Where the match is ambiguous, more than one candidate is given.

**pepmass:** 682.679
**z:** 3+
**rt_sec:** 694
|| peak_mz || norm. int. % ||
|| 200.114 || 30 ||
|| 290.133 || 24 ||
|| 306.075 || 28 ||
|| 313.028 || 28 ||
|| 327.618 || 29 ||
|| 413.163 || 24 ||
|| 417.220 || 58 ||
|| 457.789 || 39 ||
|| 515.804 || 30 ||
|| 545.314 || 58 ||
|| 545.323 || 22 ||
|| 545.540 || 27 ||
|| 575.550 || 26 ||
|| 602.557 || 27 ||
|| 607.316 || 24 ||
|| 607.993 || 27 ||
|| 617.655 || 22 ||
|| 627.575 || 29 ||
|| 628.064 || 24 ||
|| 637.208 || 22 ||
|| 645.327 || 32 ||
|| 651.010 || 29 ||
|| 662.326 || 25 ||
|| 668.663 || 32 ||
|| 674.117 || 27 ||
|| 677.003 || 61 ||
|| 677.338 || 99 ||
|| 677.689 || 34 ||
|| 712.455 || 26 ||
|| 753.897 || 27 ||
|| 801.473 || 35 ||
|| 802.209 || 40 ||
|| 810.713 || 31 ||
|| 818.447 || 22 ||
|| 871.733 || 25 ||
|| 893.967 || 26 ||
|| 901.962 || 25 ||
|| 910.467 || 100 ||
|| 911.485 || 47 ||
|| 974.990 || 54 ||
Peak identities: b(4) = 413.163, y(3) = 417.220, y(4) = 545.314, y(15)^3+ = 607.316, parent-17^3+ = 677.003, parent-17^3+ M+1 = 677.338, y(6) = 801.473, y(15)-17^2+ = 901.962, y(15)^2+ = 910.467, y(16)^2+ = 974.990
Putative peptide: PEGEKVDFDDIQKKRQN - strong
PTMs: none | Elemental formula: C87H140N26O31 | Explained intensity: 38% | Bonds covered: 6 of 16 | Taxon: Mus musculus | Residues the ladder does not order: G3-E4, K5-I11, Q12-K13, R15-N17

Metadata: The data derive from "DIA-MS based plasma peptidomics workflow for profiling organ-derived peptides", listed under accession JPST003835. The sample comes from Mus musculus. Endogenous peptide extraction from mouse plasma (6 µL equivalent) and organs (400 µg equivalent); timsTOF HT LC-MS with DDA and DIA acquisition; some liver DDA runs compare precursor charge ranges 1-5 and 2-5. Sample details: material: muscle; extract: endogenous peptide extract. Measurement was carried out with no protease digestion. Data were collected on timsTOF HT.